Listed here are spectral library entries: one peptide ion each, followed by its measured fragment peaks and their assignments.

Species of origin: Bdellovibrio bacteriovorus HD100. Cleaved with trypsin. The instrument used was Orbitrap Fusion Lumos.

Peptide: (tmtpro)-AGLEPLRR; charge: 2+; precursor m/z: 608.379
159.09[44]
175.12[48] (y1)
221.08[16]
222.08[7]
225.04[33]
226.04[9]
226.82[100]
230.17[10]
239.09[35]
298.12[11]
299.06[19]
305.21[9] (intact tag)
323.23[7]
341.12[9]
356.07[5]
371.20[4]
376.25[5] (b1)
385.25[9]
388.23[13]
397.74[5]
414.28[4]
420.72[4]
433.28[4] (b2)
451.32[19]
487.30[21]
521.32[14] (b7^2)
524.33[7] (y4-17)
530.33[45]
541.36[12] (y4)
546.36[9] (b3)
578.36[22]
587.37[17]
599.37[15] (p-18^2)
599.87[54] (p-17^2)
616.34[22]
635.40[4]
647.40[5] (a4)
675.40[26] (b4)
713.36[6]
730.38[61]
745.48[6]
745.57[4]
832.46[6]
833.98[8]
841.42[27]
842.20[4]
858.44[32]
880.50[6]
885.53[5] (b6)
899.51[5]
903.53[6]
904.53[6]
905.53[6]
983.57[5]
994.59[4]
996.59[4]
999.61[5]
1013.64[8] (a7)
1037.59[10]
1041.64[29] (b7)
1054.62[24]
1059.63[14]
1060.64[15]
1061.63[9]
Match confidence: 95%

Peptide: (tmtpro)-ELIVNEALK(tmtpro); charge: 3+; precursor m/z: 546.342
214.12[8] (internal VN)
216.10[5] (internal NE-28)
226.08[10] (internal NE-18)
226.82[17]
227.07[2]
230.17[5]
233.18[2]
244.09[14] (internal NE)
256.09[3]
282.71[2] (y2^2)
304.16[2]
305.21[11] (intact tag)
315.13[4] (internal NEA)
326.13[5]
330.72[4]
343.16[5] (internal VNE)
369.18[2]
380.25[3]
388.29[6]
390.30[7]
418.30[29]
433.27[12]
434.26[20] (b1)
450.32[4]
451.32[75] (y1)
461.30[14]
475.32[3]
481.25[9]
489.33[4]
501.79[8]
517.37[13]
519.34[5] (a2)
564.40[49] (y2)
588.40[6]
620.36[1]
632.33[10]
632.43[6] (a3)
635.44[22] (y3)
659.42[5]
660.42[100] (b3)
661.38[7]
703.43[12]
733.38[23]
759.49[37] (b4)
764.48[5] (y4)
772.46[8]
790.47[11]
834.45[2]
845.54[1] (a5)
846.47[2]
873.53[13] (b5)
878.53[4] (y5)
885.54[1]
903.46[1]
904.47[4]
933.50[2]
961.49[6]
985.56[2] (b6-17)
1002.58[4] (b6)
1028.59[2]
1056.59[3] (b7-17)
1073.62[2] (b7)
Match confidence: 99%

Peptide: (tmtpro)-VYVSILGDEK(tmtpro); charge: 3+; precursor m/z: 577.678
120.08[12]
206.66[4]
208.22[3]
219.69[3]
226.82[100]
230.17[5]
248.27[5]
272.86[4]
305.22[16] (intact tag)
331.70[3]
332.16[7]
355.07[6]
356.07[9]
368.22[11]
376.29[5] (a1)
377.23[5]
388.29[13]
404.28[27] (b1)
406.02[4]
409.09[4]
451.32[60] (y1)
452.25[7]
476.97[4]
547.34[5]
552.37[6]
562.35[7] (y2-18)
565.34[16]
567.35[29] (b2)
580.36[18] (y2)
618.74[5]
634.37[5]
649.84[5]
666.41[22] (b3)
695.39[12] (y3)
719.41[5]
734.41[5]
735.44[50] (b4-18)
745.27[9]
752.41[42] (y4)
753.45[49] (b4)
785.47[5]
785.92[7]
848.51[14] (b5-18)
865.49[10] (y5)
866.53[14] (b5)
Match confidence: 99%

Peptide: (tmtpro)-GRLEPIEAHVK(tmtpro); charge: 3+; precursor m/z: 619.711
209.10[9] (internal AH)
226.82[47]
226.83[5]
230.17[14]
237.13[6] (internal HV)
305.21[11] (intact tag)
340.19[4] (internal LEP)
344.23[27] (y3^2)
366.74[13]
379.75[9] (y4^2)
380.73[26] (b4^2)
451.32[84] (y1)
471.81[15]
485.80[9] (b6^2)
506.30[5]
526.34[7]
536.33[14]
549.33[9] (y7^2)
550.32[48] (b7^2)
550.39[63] (y2)
571.84[12]
576.37[8]
585.84[38] (b8^2)
640.37[44]
654.37[100] (b9^2)
687.45[22] (y3)
703.91[24] (b10^2)
712.91[16]
732.47[6] (a4)
743.44[19] (b4-17)
745.36[5]
756.93[13]
758.48[17] (y4)
760.46[18] (b4)
776.96[9]
839.98[16]
842.49[19]
848.49[73]
850.00[81]
941.53[4]
942.61[8] (a6)
945.52[4]
953.57[5] (b6-17)
970.60[8] (b6)
1071.64[8] (a7)
1082.62[10] (b7-17)
1097.67[13] (y7)
1099.64[46] (b7)
1142.68[15] (a8)
1153.65[10] (b8-17)
1156.03[4]
1170.68[38] (b8)
1279.75[9] (a9)
1307.73[17] (b9)
1378.80[8] (a10)
1406.81[8] (b10)
1534.85[15]
1538.85[12]
1539.64[7]
1540.85[7]
1542.88[10]
1544.88[13]
1546.86[15]
1548.88[10]
Match confidence: 99%

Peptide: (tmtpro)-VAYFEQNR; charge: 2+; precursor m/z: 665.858
226.82[34]
230.17[10]
240.10[4]
243.40[3]
255.11[2]
272.13[11] (y2-17)
277.12[4]
289.16[6] (y2)
305.21[16] (intact tag)
311.14[2]
366.14[5]
376.29[13] (a1)
382.18[7]
383.17[5]
400.19[8] (y3-17)
404.28[28] (b1)
405.18[3] (internal FEQ)
417.22[32] (y3)
451.32[6]
462.25[10]
462.75[10]
475.32[22] (b2)
511.22[4]
528.24[3]
529.24[3] (y4-17)
546.26[6] (y4)
610.39[5] (a3)
638.38[36] (b3)
656.85[4] (p-18^2)
657.35[8] (p-17^2)
661.46[4]
667.84[3]
693.33[10] (y5)
745.39[2]
757.45[4] (a4)
763.36[5]
768.37[3]
769.37[4]
785.45[23] (b4)
822.34[3]
839.37[3] (y6-17)
856.39[13] (y6)
906.46[2]
910.40[5] (y7-17)
914.49[20] (b5)
917.51[4]
923.49[3]
924.49[5]
927.43[39] (y7)
931.52[2]
1018.49[3]
1026.50[10]
1042.55[5] (b6)
1071.65[4]
1098.54[9]
1101.55[17]
1157.56[15]
1169.57[100]
1171.57[78]
1173.58[80]
1174.59[84]
1175.59[98]
1200.57[13]
1204.59[6]
Match confidence: 99%

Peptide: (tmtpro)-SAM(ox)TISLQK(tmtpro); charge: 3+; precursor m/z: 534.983
225.04[14]
226.81[24]
226.83[55]
230.17[13]
239.09[19]
241.09[11]
289.16[16]
299.06[21]
305.21[21] (intact tag)
305.66[10]
315.18[11]
323.23[8]
333.18[10]
342.70[7]
347.18[12]
376.25[10]
388.29[9]
389.73[10]
404.28[8]
415.03[5]
442.27[5]
447.24[5]
450.27[6]
451.32[55] (y1)
463.28[32] (b2)
489.34[7]
546.32[9] (b3-64)
562.35[17] (y2-17)
577.32[8]
579.38[24] (y2)
585.82[19]
610.32[31] (b3)
647.37[5] (b4-64)
667.34[6]
685.89[5]
687.39[5]
692.46[8] (y3)
693.36[14] (b4-18)
711.37[32] (b4)
716.41[12]
721.41[100]
723.41[47]
724.42[68]
724.92[74]
779.49[22] (y4)
847.47[5]
893.48[10] (b6-18)
907.48[12]
911.49[13] (b6)
913.49[7]
1009.50[8]
1015.53[7]
1276.68[10]
1280.67[59]
1282.66[30]
1288.69[25]
1290.70[11]
1292.71[54]
1294.70[39]
1308.67[16]
1310.67[13]
1316.68[6]
1321.70[6]
1322.71[9]
Match confidence: 99%